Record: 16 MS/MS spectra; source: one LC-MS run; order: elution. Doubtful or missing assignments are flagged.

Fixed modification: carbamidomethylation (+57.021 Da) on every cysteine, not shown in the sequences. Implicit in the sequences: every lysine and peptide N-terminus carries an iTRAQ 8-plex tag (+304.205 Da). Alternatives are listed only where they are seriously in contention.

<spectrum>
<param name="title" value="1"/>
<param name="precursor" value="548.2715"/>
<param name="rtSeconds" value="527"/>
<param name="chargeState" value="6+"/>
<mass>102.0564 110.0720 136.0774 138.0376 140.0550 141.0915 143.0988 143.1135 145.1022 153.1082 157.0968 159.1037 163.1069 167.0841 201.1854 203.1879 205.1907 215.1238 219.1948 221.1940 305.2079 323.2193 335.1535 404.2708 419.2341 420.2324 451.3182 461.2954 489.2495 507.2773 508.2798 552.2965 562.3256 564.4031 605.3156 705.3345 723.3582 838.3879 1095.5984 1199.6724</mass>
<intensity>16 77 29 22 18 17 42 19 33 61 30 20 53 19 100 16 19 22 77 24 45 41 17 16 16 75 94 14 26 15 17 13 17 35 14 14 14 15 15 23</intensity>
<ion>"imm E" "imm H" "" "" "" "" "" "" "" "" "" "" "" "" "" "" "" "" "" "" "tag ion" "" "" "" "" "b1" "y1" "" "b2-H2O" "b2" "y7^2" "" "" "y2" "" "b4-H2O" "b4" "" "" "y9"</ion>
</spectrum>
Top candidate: DSTDNGDEKVESAEPSAEGGHLK
Assignment confidence: high, 90%
Alternatives: none in contention

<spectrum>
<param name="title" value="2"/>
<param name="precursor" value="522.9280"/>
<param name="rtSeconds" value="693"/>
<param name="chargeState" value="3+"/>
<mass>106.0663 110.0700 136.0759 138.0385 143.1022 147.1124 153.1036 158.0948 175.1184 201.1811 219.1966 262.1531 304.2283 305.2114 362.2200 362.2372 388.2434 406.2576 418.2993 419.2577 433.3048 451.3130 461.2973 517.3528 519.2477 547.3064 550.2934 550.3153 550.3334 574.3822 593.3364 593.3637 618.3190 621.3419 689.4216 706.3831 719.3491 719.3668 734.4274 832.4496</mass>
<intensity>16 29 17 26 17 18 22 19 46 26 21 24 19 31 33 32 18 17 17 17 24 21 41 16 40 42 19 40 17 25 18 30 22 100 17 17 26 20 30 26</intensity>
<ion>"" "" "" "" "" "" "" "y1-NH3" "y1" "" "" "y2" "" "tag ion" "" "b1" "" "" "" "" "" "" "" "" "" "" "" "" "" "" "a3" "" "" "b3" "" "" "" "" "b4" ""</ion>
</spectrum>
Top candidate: GMQLSQNQNSR
Assignment confidence: high, 90%
Alternatives: none in contention

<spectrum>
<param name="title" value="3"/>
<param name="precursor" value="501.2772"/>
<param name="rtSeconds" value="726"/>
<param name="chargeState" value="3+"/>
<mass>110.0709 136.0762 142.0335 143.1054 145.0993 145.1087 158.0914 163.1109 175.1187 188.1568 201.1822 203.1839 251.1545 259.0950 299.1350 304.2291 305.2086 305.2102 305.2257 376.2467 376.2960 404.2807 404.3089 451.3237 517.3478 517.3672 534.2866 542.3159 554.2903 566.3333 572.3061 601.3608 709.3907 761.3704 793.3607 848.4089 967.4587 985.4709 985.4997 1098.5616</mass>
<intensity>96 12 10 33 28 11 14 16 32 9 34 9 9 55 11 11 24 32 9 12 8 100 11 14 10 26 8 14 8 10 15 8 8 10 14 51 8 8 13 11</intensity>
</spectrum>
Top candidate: not identified

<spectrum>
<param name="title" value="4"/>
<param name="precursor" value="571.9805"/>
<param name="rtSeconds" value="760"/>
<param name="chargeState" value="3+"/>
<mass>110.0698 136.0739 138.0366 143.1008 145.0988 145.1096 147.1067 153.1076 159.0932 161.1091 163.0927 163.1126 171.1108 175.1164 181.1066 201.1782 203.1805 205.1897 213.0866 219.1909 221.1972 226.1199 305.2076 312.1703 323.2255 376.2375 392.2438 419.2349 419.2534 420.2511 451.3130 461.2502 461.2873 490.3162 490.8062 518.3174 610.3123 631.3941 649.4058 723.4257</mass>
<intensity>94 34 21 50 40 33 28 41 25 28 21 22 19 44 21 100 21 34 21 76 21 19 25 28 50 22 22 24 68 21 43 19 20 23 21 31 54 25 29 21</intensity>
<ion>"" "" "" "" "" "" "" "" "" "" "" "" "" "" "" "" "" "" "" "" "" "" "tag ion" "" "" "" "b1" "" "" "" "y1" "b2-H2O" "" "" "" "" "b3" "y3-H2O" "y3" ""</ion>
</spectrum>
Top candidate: SSMLVQDPTK
Assignment confidence: high, 85%
Alternatives: none in contention

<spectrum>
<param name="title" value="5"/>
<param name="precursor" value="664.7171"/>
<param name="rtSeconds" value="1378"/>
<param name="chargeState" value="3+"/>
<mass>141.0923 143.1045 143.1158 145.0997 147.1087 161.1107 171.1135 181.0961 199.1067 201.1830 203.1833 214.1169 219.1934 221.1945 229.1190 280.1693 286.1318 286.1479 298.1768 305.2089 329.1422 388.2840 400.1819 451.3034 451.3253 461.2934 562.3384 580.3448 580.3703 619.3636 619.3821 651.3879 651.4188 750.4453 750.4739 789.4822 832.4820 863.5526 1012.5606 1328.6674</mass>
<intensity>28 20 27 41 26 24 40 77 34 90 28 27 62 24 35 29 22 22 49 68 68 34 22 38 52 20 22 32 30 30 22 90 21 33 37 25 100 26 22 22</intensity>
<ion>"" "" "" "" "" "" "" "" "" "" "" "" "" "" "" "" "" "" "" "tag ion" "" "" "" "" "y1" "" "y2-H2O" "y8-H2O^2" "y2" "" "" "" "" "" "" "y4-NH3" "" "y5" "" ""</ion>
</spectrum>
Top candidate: EAFYNLSGLLEK
Assignment confidence: moderate, 70%
Alternatives: none in contention

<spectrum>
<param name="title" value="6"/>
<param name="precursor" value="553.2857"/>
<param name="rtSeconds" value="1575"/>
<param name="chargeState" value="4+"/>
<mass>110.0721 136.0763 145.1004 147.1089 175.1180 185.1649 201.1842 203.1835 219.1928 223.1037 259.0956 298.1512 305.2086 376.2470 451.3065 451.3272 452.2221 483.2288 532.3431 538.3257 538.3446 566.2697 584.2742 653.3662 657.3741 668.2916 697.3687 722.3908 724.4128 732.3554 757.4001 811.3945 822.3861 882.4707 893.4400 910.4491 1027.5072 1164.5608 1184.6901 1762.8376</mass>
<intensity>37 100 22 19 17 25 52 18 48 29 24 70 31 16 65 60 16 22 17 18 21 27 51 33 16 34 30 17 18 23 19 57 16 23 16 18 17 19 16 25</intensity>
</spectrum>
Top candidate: unassigned

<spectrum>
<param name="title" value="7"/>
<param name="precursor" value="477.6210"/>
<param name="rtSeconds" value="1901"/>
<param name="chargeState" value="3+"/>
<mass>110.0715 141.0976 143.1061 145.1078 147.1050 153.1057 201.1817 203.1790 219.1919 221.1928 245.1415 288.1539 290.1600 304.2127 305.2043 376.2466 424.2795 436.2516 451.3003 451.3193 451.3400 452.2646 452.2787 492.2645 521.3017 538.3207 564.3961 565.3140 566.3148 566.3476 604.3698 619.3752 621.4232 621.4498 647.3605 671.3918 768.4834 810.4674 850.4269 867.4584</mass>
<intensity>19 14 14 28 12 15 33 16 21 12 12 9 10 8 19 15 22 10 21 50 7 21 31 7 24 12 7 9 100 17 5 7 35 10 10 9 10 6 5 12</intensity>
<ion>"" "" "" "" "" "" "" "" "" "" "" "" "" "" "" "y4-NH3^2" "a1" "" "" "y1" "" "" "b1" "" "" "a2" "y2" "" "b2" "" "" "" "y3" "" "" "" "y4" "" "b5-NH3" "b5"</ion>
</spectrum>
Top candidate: FNPFGIK
Assignment confidence: high, 95%
Alternatives: none in contention

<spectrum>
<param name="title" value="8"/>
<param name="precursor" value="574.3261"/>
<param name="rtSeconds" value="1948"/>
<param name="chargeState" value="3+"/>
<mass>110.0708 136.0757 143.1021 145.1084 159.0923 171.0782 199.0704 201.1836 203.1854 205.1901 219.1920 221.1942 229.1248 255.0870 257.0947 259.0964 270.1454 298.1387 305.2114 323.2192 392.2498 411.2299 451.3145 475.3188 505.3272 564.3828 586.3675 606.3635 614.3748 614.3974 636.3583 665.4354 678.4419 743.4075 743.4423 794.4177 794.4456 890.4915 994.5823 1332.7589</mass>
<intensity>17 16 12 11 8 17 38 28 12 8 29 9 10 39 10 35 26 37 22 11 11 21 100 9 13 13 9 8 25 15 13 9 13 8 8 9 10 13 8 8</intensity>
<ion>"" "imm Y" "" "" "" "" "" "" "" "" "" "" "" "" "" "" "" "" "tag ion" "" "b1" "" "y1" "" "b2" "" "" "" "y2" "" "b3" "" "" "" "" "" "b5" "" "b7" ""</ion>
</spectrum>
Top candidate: SLMTGLSIYK
Assignment confidence: high, 95%
Alternatives: none in contention

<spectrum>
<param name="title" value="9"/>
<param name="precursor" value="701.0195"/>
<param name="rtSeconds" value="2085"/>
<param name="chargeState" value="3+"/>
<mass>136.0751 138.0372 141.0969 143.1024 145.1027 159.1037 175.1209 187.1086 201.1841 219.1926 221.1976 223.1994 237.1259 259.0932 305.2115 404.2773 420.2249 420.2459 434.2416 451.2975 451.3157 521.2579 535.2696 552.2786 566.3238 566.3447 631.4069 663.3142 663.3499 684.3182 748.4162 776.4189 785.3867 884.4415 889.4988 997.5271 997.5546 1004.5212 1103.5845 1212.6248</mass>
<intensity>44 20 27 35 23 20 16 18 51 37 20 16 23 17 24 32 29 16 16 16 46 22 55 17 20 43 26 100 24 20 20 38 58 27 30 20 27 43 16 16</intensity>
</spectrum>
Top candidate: no reliable match

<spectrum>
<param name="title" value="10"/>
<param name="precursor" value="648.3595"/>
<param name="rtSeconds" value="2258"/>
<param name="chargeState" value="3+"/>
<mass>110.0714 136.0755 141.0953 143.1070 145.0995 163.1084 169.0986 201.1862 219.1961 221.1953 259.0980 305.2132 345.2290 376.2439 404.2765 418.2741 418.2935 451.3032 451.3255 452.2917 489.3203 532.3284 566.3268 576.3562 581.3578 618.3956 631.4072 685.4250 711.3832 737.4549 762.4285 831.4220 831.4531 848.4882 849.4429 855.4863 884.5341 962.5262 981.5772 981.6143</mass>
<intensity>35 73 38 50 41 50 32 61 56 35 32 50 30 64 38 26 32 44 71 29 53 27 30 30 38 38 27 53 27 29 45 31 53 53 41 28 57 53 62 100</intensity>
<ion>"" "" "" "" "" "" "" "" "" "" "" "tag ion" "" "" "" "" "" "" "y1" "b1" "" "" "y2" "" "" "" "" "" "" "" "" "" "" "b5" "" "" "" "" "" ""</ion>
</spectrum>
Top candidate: FSVLPPDLFGDK
Assignment confidence: moderate, 75%
Alternatives: AIELANSFNLDK - very low, 10%

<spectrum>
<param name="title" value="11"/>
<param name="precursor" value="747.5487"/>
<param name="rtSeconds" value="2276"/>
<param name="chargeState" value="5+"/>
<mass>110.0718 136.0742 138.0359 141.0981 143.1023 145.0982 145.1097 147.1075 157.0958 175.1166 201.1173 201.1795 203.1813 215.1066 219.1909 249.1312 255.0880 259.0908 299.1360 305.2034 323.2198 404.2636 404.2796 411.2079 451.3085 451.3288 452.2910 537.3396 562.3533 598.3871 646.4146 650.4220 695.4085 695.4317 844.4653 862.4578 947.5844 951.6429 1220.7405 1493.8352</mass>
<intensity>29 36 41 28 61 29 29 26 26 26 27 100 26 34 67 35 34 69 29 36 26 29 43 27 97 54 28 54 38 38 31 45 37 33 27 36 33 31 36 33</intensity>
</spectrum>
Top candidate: none found

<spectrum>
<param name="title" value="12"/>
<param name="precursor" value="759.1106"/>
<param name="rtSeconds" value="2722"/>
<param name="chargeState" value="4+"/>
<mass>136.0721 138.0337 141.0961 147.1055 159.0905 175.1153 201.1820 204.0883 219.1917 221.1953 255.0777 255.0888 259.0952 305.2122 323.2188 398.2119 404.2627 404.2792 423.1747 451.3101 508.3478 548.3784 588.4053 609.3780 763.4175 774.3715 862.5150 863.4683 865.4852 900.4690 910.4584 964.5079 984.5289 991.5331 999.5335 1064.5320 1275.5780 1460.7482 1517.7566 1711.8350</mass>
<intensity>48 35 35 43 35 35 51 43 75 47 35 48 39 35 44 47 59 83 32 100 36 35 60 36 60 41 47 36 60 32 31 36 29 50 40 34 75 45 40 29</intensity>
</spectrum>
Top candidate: unknown

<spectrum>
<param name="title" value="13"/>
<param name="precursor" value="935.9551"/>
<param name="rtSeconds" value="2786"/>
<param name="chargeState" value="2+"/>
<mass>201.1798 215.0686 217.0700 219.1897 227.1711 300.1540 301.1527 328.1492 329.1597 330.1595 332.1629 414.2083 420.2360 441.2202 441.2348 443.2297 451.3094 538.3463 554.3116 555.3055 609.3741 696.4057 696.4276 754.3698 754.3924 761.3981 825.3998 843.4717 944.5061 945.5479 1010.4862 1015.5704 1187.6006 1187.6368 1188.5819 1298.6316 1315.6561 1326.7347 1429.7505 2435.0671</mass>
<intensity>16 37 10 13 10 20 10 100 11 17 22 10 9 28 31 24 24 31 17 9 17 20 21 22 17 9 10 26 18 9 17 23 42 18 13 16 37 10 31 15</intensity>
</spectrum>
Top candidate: no peptide assigned

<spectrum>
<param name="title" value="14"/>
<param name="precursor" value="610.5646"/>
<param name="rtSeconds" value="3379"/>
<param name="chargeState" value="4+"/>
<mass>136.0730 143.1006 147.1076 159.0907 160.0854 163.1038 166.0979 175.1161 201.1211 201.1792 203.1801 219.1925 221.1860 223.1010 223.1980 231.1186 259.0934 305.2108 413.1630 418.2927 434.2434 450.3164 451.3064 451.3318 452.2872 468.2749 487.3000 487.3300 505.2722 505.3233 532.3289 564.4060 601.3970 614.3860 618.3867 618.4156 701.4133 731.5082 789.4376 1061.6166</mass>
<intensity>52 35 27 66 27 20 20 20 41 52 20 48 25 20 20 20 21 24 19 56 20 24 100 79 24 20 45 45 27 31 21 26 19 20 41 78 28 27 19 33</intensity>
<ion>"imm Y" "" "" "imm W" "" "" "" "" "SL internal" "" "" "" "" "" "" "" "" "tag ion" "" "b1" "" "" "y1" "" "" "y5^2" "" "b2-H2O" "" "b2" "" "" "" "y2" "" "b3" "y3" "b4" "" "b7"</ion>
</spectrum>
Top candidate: LSLLSQDWQEFSSYK
Assignment confidence: low, 50%
Alternatives: ISLISQDWQEFSSYK - low, 50%

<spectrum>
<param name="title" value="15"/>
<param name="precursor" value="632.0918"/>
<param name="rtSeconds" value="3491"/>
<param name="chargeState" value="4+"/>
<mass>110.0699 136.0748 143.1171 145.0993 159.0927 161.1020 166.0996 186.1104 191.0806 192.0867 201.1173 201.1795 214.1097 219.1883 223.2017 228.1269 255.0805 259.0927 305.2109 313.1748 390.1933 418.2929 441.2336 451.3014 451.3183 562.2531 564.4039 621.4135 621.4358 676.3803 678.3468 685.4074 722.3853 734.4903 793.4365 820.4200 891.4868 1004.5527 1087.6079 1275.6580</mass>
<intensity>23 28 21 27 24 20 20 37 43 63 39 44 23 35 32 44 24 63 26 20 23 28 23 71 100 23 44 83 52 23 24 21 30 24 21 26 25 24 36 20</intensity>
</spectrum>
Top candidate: not identified

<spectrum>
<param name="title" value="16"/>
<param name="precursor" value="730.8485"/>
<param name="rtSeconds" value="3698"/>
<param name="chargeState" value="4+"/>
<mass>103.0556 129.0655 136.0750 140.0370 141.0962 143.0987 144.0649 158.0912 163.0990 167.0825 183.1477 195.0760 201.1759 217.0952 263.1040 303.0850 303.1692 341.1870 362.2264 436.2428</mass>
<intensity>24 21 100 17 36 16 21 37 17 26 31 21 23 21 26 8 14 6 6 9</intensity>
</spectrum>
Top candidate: no reliable match

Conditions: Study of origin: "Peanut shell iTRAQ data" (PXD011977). Sampled organism(s): Arachis hypogaea. Peptides were produced with trypsin as the protease. Instrument for these spectra: TripleTOF 5600.